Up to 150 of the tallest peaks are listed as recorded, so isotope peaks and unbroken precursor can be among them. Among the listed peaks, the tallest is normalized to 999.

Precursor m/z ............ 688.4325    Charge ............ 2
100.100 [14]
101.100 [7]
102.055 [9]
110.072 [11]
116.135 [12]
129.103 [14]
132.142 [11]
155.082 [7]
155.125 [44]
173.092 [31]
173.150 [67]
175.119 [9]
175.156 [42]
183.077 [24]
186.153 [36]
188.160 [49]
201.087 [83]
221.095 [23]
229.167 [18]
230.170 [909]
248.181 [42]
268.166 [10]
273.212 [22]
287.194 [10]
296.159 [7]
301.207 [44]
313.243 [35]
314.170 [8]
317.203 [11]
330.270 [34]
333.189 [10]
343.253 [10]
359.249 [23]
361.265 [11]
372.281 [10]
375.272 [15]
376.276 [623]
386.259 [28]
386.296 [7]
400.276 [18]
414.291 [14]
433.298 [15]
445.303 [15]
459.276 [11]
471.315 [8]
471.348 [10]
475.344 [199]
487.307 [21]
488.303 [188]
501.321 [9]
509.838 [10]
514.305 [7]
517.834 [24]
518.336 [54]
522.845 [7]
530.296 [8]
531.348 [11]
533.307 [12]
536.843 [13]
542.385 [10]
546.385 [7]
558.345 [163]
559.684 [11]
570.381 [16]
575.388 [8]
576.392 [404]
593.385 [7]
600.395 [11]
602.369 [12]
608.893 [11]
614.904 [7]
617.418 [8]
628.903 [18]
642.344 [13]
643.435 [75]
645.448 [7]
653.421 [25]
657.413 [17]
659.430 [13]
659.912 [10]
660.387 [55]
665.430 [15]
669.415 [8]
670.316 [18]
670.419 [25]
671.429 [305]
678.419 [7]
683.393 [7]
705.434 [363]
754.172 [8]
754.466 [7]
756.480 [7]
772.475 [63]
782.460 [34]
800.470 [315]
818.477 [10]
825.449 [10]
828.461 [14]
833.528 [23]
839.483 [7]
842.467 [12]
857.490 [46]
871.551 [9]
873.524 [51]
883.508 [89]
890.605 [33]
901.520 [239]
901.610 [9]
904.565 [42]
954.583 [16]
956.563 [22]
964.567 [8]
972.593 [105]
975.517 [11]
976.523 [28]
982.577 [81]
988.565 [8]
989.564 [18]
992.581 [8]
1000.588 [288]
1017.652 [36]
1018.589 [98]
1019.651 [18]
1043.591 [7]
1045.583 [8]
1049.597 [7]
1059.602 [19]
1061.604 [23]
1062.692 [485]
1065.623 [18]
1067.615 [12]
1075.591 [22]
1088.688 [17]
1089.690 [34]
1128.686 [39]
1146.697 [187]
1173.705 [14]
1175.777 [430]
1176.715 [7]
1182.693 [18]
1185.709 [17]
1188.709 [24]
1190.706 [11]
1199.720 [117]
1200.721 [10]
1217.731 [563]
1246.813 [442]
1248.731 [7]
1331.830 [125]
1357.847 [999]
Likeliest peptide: EAIK[TMT6plex]ETVK[TMT6plex]
ID confidence: near certain
PTMs: a TMT 6/10/11-plex tag on K4 and a TMT 6/10/11-plex tag on K8; Chemical formula: C56[13C]8H112N12[15N]2O18; Matched intensity: 57%; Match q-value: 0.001; Protein: Fructose-bisphosphate aldolase (fba, P67477); Position in protein: 266-273; Observed mass: 1374.850 Da
Interpreted peaks: 102.055 -> a1, 173.092 -> a2, 183.077 -> b2-H2O, 201.087 -> b2, 230.170 -> cleaved tag, 296.159 -> b3-H2O, 314.170 -> b3, 359.249 -> y1-NH3, 376.276 -> y1, 471.348 -> internal IK[TMT6plex], 475.344 -> y2, 487.307 -> internal K[TMT6plex]E, 522.845 -> y5-H2O++, 542.385 -> internal AIK[TMT6plex], 576.392 -> y3, 600.395 -> internal IK[TMT6plex]E, 614.904 -> y7-H2O++, 643.435 -> a4, 653.421 -> b4-H2O, 671.429 -> b4, 705.434 -> y4, 772.475 -> a5, 782.460 -> b5-H2O, 800.470 -> b5, 873.524 -> a6, 883.508 -> b6-H2O, 901.520 -> b6, 972.593 -> a7, 982.577 -> b7-H2O, 1000.588 -> b7, 1062.692 -> y5, 1175.777 -> y6, 1246.813 -> y7

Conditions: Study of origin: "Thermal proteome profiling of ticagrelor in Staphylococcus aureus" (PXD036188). The material is from Staphylococcus aureus. Cells or lysate treated with ticagrelor doses, heated across a temperature range; soluble protein collected, processed by modified SP3, trypsin-digested, TMT-labelled, analysed by shotgun LC-MS/MS on a Q Exactive Orbitrap. The sample was digested using trypsin. Acquisition instrument: Q Exactive.